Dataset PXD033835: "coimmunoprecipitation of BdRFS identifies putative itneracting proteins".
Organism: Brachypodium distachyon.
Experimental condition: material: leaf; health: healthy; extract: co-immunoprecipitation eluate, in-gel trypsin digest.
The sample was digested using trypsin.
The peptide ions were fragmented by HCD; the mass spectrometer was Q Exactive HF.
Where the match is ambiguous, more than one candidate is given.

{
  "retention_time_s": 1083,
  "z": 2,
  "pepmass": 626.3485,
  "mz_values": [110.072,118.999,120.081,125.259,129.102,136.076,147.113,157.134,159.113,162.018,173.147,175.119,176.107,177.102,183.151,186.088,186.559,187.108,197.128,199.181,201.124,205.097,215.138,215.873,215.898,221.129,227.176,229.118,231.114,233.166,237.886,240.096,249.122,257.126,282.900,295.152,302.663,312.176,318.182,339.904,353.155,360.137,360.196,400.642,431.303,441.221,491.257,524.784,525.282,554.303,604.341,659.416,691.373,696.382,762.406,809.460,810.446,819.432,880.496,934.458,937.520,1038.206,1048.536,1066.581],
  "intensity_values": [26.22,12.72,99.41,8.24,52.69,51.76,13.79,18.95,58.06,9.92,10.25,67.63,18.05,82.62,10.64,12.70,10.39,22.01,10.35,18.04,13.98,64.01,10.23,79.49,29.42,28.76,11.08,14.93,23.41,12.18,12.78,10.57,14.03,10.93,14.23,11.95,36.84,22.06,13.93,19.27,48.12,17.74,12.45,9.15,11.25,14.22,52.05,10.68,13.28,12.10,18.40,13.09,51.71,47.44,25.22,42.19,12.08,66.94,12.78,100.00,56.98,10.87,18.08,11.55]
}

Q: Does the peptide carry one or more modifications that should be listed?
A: No modification to report.

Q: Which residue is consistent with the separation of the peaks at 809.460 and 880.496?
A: That is a gap of 71.036, so it matches alanine (A) (residue mass 71.037).

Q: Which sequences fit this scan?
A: SVQGAIAAIEHR - 99%

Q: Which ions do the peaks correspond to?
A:
  175.119 y1
  312.176 y2
  441.221 y3
  554.303 y4
  696.382 y6
  809.460 y7
  880.496 y8
  937.520 y9
  187.108 b2
  295.152 y2-NH3
  1048.536 y10-NH3
  524.784 y10-NH3(2+)
  159.113 a2
  257.126 int. QGA
  110.072 imm H
  525.282 y10-NH3(2+) 13C

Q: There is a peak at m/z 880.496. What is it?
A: m/z 880.496 corresponds to y8, i.e. the last 8 residues (AIAAIEHR), charge 1+.